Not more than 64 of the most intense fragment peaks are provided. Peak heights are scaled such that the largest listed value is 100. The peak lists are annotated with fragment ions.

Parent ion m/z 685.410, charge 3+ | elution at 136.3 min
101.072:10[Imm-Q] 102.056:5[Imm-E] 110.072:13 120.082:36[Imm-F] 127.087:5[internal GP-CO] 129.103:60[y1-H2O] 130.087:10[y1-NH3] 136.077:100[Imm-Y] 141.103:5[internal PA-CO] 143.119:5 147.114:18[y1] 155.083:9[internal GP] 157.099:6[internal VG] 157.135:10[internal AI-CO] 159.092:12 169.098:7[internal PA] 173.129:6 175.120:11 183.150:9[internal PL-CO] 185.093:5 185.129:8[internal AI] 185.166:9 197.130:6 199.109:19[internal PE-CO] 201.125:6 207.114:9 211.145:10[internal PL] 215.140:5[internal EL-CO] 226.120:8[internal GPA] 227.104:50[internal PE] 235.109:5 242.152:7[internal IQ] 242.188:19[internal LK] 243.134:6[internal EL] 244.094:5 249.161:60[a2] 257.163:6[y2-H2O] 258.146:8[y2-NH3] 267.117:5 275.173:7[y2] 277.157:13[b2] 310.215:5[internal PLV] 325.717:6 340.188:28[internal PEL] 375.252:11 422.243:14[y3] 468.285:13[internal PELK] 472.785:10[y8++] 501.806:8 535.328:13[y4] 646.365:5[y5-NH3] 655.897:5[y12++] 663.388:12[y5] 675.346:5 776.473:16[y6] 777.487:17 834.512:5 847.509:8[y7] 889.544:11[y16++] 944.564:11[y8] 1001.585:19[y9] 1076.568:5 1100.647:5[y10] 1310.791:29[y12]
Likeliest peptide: IYPELKPLVGPAIQIFQK
Estimated probability: 0.99
Modified residues: none; Calculated monoisotopic mass: 2053.1976 Da; Explained intensity: 82%; Cleavages seen: 12 of 17; Protein: Mannan endo-1,6-alpha-mannosidase (CAALFM_C302140CA, A0A1D8PJF0); Protein's organism: Candida albicans; Stretches of unproven order: I1-Y2, P3-K6, P7-L8

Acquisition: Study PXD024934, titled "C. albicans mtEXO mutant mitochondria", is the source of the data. The sample analysed here came from Candida albicans. Conditions of this sample: material: isolated mitochondria; extract: FASP trypsin digest. Proteins were subjected to digestion with trypsin. Which instrument and fragmentation? LTQ Orbitrap Elite and HCD.